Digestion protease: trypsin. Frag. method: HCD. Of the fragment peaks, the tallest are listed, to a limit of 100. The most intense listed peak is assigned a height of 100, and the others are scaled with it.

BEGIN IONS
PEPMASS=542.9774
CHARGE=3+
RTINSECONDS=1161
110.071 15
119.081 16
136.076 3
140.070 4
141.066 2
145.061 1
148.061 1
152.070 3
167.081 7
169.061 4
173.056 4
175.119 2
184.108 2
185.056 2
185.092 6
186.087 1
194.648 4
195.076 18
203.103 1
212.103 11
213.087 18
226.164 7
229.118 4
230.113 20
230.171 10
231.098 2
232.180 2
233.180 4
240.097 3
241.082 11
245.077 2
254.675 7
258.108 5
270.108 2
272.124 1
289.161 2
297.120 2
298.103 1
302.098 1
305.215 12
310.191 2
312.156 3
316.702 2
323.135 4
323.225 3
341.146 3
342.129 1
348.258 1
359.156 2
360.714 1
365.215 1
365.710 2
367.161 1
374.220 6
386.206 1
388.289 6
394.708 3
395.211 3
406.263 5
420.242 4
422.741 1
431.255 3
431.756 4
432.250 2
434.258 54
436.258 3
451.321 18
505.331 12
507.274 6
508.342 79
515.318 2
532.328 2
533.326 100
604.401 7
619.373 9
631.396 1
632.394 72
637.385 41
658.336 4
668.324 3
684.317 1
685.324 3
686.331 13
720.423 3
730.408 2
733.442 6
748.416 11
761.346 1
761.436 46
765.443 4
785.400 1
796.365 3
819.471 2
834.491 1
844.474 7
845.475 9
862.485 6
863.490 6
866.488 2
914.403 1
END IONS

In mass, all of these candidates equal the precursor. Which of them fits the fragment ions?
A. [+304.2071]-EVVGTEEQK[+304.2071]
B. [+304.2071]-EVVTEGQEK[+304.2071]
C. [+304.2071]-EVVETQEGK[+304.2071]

Best fit: C

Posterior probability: 0.99
Fragment matches: 451.321 y1 | 226.164 y1^2 | 508.342 y2 | 254.675 y2^2 | 637.385 y3 | 765.443 y4 | 866.488 y5 | 434.258 b1 | 533.326 b2 | 632.394 b3 | 761.436 b4 | 862.485 b5 | 619.373 y3-H2O | 310.191 y3-H2O^2 | 748.416 y4-NH3 | 374.220 y4-H2O^2 | 515.318 b2-H2O | 844.474 b5-H2O | 406.263 a1 | 505.331 a2 | 604.401 a3 | 733.442 a4 | 834.491 a5 | 203.103 internal ET-CO | 212.103 internal TQ-H2O | 213.087 internal ET-H2O | 229.118 internal VE | 230.113 internal TQ | 231.098 internal ET | 240.097 internal QE-H2O | 258.108 internal QE | 341.146 internal ETQ-H2O | 359.156 internal ETQ | 305.215 tag ion | 863.490 b5 13C